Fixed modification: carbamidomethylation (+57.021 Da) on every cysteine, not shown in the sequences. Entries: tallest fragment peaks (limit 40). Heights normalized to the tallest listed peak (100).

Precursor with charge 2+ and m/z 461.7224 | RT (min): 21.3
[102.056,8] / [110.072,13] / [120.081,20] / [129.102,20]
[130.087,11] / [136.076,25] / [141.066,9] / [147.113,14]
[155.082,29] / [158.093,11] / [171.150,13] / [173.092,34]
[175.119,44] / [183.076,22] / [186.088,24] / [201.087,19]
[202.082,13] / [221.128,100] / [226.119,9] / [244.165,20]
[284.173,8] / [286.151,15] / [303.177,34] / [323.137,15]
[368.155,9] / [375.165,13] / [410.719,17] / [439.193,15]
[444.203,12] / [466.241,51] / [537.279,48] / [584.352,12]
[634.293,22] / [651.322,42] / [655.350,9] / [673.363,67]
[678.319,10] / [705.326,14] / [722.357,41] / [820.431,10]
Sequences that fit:
* EAANAYQR (confidence 99%)
PTMs: none
Intensity explained: 52%
Bond coverage: 6 of 7
Protein: Superkiller complex protein 3 (SKIC3, Q6PGP7)
Position in protein: 998-1005
Precursor neutral mass: 921.430 Da
Fragment annotation:
102.056 a1
136.076 immonium Y
158.093 y1-NH3
173.092 a2
175.119 y1
183.076 b2-H2O
186.088 int(AN)
201.087 b2
286.151 y2-NH3
303.177 y2
368.155 b4-H2O
439.193 b5-H2O
466.241 y3
537.279 y4
634.293 y5-NH3
651.322 y5
705.326 y6-NH3
722.357 y6

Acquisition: The biological source of the sample is Homo sapiens. Recorded for this sample: run type: fraction series; material: kidney cortex biopsy, pooled; fraction: gel slice 06. Digestion enzyme: trypsin. These spectra were measured on Q Exactive HF.